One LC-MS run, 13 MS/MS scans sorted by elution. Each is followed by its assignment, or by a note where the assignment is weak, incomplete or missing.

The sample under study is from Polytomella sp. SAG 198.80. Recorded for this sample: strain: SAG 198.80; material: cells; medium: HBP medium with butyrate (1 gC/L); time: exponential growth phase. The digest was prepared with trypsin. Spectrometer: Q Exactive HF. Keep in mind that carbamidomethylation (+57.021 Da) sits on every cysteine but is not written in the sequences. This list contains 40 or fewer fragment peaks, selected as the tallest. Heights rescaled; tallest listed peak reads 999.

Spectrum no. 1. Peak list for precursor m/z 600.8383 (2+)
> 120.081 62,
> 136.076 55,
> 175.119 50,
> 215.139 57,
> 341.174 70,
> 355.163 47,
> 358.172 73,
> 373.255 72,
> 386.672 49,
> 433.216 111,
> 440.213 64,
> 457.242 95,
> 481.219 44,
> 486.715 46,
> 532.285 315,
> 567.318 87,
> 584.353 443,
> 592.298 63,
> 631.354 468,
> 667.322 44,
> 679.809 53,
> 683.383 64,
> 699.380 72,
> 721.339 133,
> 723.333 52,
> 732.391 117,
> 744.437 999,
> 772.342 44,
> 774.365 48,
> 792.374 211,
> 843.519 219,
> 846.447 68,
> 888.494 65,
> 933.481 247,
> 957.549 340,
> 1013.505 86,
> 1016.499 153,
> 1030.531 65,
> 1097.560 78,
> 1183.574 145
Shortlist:
* SGVNVLVVGSGGR [0.99]
Mods: none | Chemical formula: C50H89N17O17
Identified fragments:
| m/z | ion |
|---|---|
| 175.119 | y1 +R |
| 433.216 | y5 |
| 532.285 | y6 +V |
| 631.354 | y7 +V |
| 744.437 | y8 +L |
| 957.549 | y10 +NV |
| 358.172 | b4 |
| 457.242 | b5 +V |
| 440.213 | b5-NH3 |

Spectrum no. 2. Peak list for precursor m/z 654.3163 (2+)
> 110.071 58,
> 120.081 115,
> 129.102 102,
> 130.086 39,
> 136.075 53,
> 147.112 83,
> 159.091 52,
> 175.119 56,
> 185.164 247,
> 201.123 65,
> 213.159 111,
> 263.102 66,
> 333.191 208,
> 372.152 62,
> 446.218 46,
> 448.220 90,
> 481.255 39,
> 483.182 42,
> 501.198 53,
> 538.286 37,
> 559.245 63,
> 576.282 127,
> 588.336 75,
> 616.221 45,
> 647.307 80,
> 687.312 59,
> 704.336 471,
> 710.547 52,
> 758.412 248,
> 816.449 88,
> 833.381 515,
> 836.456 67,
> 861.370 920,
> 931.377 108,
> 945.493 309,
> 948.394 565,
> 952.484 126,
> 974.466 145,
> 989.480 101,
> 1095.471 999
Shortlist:
* LVFDEGAQDWK [0.99]
Mods: none | Chemical formula: C60H86N14O19
Identified fragments:
| m/z | ion |
|---|---|
| 147.112 | y1 +K |
| 333.191 | y2 +W |
| 448.220 | y3 +D |
| 576.282 | y4 +Q |
| 647.307 | y5 +A |
| 704.336 | y6 +G |
| 833.381 | y7 +E |
| 948.394 | y8 +D |
| 1095.471 | y9 +F |
| 213.159 | b2 +LV |
| 129.102 | y1-H2O |
| 130.086 | y1-NH3 |
| 559.245 | y4-NH3 |
| 687.312 | y6-NH3 |
| 931.377 | y8-NH3 |
| 185.164 | a2 |
| 263.102 | internal FD |
| 372.152 | internal GAQD |
| 120.081 | imm(F) |
| 159.091 | imm(W) |

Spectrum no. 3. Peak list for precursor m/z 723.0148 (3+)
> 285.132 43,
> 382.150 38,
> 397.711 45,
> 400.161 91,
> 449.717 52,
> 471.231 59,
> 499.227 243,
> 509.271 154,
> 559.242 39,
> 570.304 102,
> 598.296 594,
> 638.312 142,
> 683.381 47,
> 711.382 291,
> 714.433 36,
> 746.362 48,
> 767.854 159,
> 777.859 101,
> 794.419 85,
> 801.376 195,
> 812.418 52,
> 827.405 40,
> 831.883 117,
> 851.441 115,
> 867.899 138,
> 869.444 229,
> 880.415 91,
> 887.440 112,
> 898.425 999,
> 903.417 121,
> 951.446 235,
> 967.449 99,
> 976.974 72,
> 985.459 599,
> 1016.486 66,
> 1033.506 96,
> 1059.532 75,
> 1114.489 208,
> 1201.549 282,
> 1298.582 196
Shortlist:
* HFDVVITGPSESPYEGGTFK [0.99]
Mods: none | Chemical formula: C99H143N23O32
Identified fragments:
| m/z | ion |
|---|---|
| 509.271 | y5 |
| 638.312 | y6 +E |
| 801.376 | y7 +Y |
| 898.425 | y8 +P |
| 449.717 | y8++ |
| 985.459 | y9 +S |
| 1114.489 | y10 +E |
| 1298.582 | y12 +PS |
| 285.132 | b2 +HF |
| 400.161 | b3 +D |
| 499.227 | b4 +V |
| 598.296 | b5 +V |
| 711.382 | b6 +I |
| 812.418 | b7 +T |
| 869.444 | b8 +G |
| 880.415 | y8-H2O |
| 967.449 | y9-H2O |
| 382.150 | b3-H2O |
| 794.419 | b7-H2O |
| 397.711 | b7-H2O++ |
| 851.441 | b8-H2O |
| 471.231 | a4 |
| 570.304 | a5 |
| 683.381 | a6 |

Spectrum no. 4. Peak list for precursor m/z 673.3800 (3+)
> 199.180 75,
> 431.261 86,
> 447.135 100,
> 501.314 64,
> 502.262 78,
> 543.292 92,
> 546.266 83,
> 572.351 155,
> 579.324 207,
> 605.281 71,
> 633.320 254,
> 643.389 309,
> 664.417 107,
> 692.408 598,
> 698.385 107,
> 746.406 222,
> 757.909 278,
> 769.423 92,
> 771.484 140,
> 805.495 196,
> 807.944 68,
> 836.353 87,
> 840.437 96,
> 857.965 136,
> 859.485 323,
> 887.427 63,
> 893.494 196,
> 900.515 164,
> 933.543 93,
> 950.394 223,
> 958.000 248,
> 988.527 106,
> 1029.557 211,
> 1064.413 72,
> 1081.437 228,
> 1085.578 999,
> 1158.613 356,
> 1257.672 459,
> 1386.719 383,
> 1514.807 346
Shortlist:
* VHTLAGLIQPELLSDGQVK [0.99]
Mods: none | Chemical formula: C90H152N24O28
Identified fragments:
| m/z | ion |
|---|---|
| 431.261 | y4 |
| 633.320 | y6 +SD |
| 746.406 | y7 +L |
| 859.485 | y8 +L |
| 988.527 | y9 +E |
| 1085.578 | y10 +P |
| 543.292 | y10++ |
| 579.324 | b6 |
| 692.408 | b7 +L |
| 805.495 | b8 +I |
| 933.543 | b9 +Q |
| 664.417 | a7 |

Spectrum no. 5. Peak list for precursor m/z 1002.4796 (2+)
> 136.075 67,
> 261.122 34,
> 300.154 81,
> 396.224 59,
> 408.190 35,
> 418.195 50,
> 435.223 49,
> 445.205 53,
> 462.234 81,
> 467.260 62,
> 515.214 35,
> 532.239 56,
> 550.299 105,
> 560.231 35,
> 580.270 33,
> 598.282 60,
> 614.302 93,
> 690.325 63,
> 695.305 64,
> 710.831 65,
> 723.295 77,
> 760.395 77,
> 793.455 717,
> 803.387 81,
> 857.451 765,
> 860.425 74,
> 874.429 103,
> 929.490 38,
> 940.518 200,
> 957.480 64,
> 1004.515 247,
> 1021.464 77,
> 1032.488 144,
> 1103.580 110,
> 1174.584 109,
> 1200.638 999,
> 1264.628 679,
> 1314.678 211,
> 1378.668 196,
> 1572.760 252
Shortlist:
* EGLYYNPYFPGGAIAM(ox)PK [0.90]
Mods: oxidation on M16 | Chemical formula: C95H134N20O26S
Identified fragments:
| m/z | ion |
|---|---|
| 462.234 | y4 |
| 760.395 | y8 |
| 857.451 | y9 +P |
| 1004.515 | y10 +F |
| 1264.628 | y12 +PY |
| 1378.668 | y13 +N |
| 300.154 | b3 +EGL |
| 940.518 | y10-CH4SO |
| 1103.580 | y11-CH4SO |
| 1200.638 | y12-CH4SO |
| 1314.678 | y13-CH4SO |
| 445.205 | b4-H2O |
| 723.295 | b6-NH3 |
| 396.224 | internal PGGAI |
| 408.190 | internal PYF |
| 467.260 | internal PGGAIA |
| 136.075 | imm(Y) |

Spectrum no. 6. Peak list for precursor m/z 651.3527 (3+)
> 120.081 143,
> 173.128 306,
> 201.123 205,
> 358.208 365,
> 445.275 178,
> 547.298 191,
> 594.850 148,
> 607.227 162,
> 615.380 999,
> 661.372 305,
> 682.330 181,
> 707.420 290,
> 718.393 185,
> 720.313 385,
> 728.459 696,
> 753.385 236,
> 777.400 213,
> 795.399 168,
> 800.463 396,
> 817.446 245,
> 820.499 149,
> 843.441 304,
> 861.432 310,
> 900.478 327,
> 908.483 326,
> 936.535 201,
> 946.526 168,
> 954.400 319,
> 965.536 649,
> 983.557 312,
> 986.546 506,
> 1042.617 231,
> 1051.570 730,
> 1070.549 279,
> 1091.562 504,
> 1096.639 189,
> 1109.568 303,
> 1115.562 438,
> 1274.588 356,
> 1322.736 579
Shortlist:
* SLLDSNPELYIHIVPNK [0.90]
Mods: none | Chemical formula: C89H142N22O27
Identified fragments:
| m/z | ion |
|---|---|
| 358.208 | y3 +PNK |
| 707.420 | y6 +HIV |
| 820.499 | y7 +I |
| 983.557 | y8 +Y |
| 1096.639 | y9 +L |
| 1322.736 | y11 +PE |
| 201.123 | b2 +SL |
| 173.128 | a2 |
Likely co-fragmented peptide: FTPQHALLGGSLIGIAAVGK [z=3] - y5 445.275, y7 615.380, b6 682.330, y8 728.459, y12 1042.617, b11 1109.568

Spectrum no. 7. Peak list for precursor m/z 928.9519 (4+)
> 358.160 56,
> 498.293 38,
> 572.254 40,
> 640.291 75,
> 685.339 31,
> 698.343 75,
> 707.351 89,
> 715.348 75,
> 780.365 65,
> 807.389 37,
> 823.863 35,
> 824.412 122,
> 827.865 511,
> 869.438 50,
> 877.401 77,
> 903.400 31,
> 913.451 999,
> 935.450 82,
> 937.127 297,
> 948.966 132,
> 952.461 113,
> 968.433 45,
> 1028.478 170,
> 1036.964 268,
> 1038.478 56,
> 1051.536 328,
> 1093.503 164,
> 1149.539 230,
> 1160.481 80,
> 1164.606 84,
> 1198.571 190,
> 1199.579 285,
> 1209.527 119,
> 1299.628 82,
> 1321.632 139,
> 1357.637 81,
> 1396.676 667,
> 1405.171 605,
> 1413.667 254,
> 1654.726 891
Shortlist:
* GMLEDLSSAPAGSVVLLHGCAHNPTGIDPTPEQWR [0.90]
Mods: only the fixed ones | Chemical formula: C160H250N46O52S2
Identified fragments:
| m/z | ion |
|---|---|
| 715.348 | y5 |
| 913.451 | y7 +PT |
| 1028.478 | y8 +D |
| 1198.571 | y10 +GI |
| 1299.628 | y11 +T |
| 1396.676 | y12 +P |
| 968.433 | y17++ |
| 1036.964 | y18++ +H |
| 1093.503 | y19++ +L |
| 1199.579 | y21++ +VL |
| 1405.171 | y26++ |
| 937.127 | y26+++ |
| 358.160 | internal LED |

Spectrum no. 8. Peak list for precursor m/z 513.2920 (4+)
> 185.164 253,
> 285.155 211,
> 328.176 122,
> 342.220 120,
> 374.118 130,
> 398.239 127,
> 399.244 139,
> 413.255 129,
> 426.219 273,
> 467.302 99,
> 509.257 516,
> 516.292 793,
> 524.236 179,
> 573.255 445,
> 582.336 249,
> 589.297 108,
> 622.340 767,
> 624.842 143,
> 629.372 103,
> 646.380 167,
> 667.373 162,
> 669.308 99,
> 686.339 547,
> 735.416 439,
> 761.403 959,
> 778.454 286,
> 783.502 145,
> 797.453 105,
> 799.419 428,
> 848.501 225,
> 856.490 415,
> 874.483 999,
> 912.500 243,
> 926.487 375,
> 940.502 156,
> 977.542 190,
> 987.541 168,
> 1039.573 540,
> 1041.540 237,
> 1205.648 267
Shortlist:
* VLVNNLKDLELLLM(ox)HNR [0.90]
Mods: oxidation on M14 | Chemical formula: C90H156N26O26S
Identified fragments:
| m/z | ion |
|---|---|
| 426.219 | y3 +HNR |
| 573.255 | y4 +M(ox) |
| 686.339 | y5 +L |
| 799.419 | y6 +L |
| 912.500 | y7 +L |
| 1041.540 | y8 +E |
| 509.257 | y4-CH4SO |
| 622.340 | y5-CH4SO |
| 669.308 | y5-NH3 |
| 848.501 | y7-CH4SO |
| 977.542 | y8-CH4SO |
| 185.164 | a2 |

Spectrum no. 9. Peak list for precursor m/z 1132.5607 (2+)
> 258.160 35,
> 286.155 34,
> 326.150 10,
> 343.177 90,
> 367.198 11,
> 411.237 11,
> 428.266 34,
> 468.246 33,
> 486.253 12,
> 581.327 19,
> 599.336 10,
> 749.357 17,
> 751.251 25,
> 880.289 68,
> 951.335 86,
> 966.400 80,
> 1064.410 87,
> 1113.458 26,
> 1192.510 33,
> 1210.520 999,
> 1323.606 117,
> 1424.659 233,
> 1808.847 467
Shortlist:
* WVGLPSSITLPFGCCEEALK [0.90]
Mods: only the fixed ones | Chemical formula: C102H158N24O30S2
Identified fragments:
| m/z | ion |
|---|---|
| 749.357 | y6 |
| 966.400 | y8 +GC |
| 1113.458 | y9 +F |
| 1210.520 | y10 +P |
| 1323.606 | y11 +L |
| 1424.659 | y12 +T |
| 1808.847 | y16 |
| 286.155 | b2 +WV |
| 343.177 | b3 +G |
| 1192.510 | y10-H2O |
| 258.160 | a2 |
| 486.253 | internal PSSIT |
| 599.336 | internal PSSITL |
| 751.251 | internal PFGCCE |

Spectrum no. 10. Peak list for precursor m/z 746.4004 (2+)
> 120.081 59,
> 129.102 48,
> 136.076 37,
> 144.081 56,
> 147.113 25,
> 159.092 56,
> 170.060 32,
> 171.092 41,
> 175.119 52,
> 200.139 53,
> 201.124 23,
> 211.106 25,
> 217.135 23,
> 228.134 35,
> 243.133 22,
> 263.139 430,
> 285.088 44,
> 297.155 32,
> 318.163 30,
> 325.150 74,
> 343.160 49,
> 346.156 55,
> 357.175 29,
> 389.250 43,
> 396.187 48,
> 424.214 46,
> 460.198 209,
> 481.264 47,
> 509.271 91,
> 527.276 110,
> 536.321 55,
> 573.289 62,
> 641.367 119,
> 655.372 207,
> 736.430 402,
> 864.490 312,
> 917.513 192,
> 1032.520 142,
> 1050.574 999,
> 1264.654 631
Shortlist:
* QVDVWQSLFTIR [0.99]
Mods: none | Chemical formula: C69H106N18O19
Identified fragments:
| m/z | ion |
|---|---|
| 175.119 | y1 +R |
| 389.250 | y3 +TI |
| 536.321 | y4 +F |
| 736.430 | y6 +SL |
| 864.490 | y7 +Q |
| 1050.574 | y8 +W |
| 1264.654 | y10 +DV |
| 228.134 | b2 +QV |
| 343.160 | b3 +D |
| 211.106 | b2-NH3 |
| 325.150 | b3-H2O |
| 424.214 | b4-H2O |
| 200.139 | a2 |
| 201.124 | internal SL |
| 120.081 | imm(F) |
| 159.092 | imm(W) |

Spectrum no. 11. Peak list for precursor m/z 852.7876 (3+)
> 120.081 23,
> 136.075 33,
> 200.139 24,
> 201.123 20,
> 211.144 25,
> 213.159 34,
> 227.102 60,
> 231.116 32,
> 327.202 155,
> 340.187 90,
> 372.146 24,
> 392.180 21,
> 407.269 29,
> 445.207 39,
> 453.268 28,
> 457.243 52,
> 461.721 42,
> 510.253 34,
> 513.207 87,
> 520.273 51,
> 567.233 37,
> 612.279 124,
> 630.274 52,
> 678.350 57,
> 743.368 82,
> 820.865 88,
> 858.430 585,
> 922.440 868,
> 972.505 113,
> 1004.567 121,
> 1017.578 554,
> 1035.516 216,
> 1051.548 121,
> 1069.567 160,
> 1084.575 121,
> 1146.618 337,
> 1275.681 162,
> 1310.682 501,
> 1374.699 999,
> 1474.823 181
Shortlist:
* VINIPNSMTVLPELLPM(ox)SIEMAK [0.85]
Mods: oxidation on M17 | Chemical formula: C113H194N26O34S3
Identified fragments:
| m/z | ion |
|---|---|
| 678.350 | y6 |
| 922.440 | y8 +PM(ox) |
| 461.721 | y8++ |
| 1035.516 | y9 +L |
| 1374.699 | y12 +PEL |
| 213.159 | b2 +VI |
| 327.202 | b3 +N |
| 1069.567 | b10 |
| 200.139 | y2-H2O |
| 201.123 | y2-NH3 |
| 1051.548 | b10-H2O |
| 211.144 | internal IP |
| 227.102 | internal PE |
| 340.187 | internal LPE |
| 445.207 | internal LPM(ox)S |
| 453.268 | internal LPEL |

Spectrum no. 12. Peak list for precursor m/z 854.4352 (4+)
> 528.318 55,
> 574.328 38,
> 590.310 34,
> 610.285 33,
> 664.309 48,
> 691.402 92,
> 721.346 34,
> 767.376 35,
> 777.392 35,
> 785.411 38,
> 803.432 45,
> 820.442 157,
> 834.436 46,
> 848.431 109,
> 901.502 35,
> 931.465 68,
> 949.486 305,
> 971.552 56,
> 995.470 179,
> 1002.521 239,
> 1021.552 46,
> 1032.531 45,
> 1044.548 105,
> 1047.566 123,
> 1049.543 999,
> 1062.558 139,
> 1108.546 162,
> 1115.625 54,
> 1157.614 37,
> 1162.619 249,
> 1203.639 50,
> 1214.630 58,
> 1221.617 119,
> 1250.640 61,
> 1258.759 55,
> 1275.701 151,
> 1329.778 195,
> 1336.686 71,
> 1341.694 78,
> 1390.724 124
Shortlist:
* VLM(ox)TLSAAADTM(ox)ALSSLEVDLSTIEEGSTVTVK [0.60]
Identified fragments:
| m/z | ion |
|---|---|
| 691.402 | y7 |
| 820.442 | y8 +E |
| 949.486 | y9 +E |
| 1062.558 | y10 +I |
| 1250.640 | y12 +ST |
| 574.328 | b5 |
| 803.432 | b8 +SAA |
| 931.465 | y9-H2O |
| 1044.548 | y10-H2O |
| 785.411 | b8-H2O |

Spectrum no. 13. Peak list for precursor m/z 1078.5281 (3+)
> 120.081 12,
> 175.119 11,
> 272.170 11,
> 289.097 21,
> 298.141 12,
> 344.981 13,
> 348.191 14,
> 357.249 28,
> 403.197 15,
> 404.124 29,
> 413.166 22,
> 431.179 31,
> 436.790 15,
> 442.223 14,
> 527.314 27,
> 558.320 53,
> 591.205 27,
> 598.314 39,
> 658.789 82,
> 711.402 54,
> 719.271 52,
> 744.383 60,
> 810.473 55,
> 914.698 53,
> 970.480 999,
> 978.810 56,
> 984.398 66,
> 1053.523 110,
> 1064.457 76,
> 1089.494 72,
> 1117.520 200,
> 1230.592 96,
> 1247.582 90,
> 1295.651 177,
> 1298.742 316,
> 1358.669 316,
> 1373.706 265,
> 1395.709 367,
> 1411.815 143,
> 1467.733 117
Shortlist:
* DTVDCQPSVSGGILVFVTGALM(ox)PEGESNPLK [0.90]
Mods: oxidation on M22 | Chemical formula: C139H225N35O49S2
Identified fragments:
| m/z | ion |
|---|---|
| 357.249 | y3 +PLK |
| 558.320 | y5 +SN |
| 744.383 | y7 +GE |
| 970.480 | y9 +PE |
| 1117.520 | y10 +M(ox) |
| 1230.592 | y11 +L |
| 1358.669 | y13 +GA |
| 431.179 | b4 |
| 591.205 | b5 +C |
| 719.271 | b6 +Q |
| 1053.523 | y10-CH4SO |
| 1395.709 | y14-CH4SO |
| 298.141 | b3-H2O |
| 413.166 | b4-H2O |
| 984.398 | b9-H2O |
| 289.097 | internal CQ |
| 348.191 | internal FVT |
| 404.124 | internal DCQ |
| 120.081 | imm(F) |